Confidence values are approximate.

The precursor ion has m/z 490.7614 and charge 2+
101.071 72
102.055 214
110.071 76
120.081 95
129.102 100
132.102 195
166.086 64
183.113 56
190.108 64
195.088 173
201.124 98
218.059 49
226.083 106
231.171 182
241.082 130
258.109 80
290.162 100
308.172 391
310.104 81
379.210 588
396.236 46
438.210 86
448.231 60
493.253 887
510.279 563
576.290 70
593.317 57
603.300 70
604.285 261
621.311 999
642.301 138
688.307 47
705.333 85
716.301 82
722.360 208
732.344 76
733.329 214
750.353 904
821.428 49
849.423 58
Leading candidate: HGLANQEVL, 99%
Molecular formula: C42H69N13O14
Bond coverage: 7 of 8
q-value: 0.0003
Taxon: Caenorhabditis elegans
Neutral mass: 979.508 Da
Ion assignments: 621.311 [b6], 750.353 [b7], 493.253 [b5], 379.210 [b4], 308.172 [b3], 604.285 [b6-NH3], 733.329 [b7-NH3], 102.055 [imm(E)], 722.360 [a7], 132.102 [y1], 231.171 [y2], 195.088 [b2], 290.162 [b3-H2O], 258.109 [int(QE)], 732.344 [b7-H2O], 110.071 [imm(H)], 101.071 [imm(Q)], 603.300 [b6-H2O], 190.108 [b4^2], 849.423 [b8], 593.317 [a6], 821.428 [a8]

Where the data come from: The sample analysed here came from Caenorhabditis elegans. The sample: strain: syp-4::ha(ie29); gfp::cosa-1(meIs8); genotype: HA-tagged SYP-4, GFP-tagged COSA-1; material: meiotic nuclei from germline; time: young adult (48 hours after L1); medium: peptone-enriched nematode growth medium with E. coli OP50; treatment: bait: anti-HA antibody (SYP-4::HA); extract: anti-HA immunoprecipitation, in-gel digestion. The sample was digested using chymotrypsin.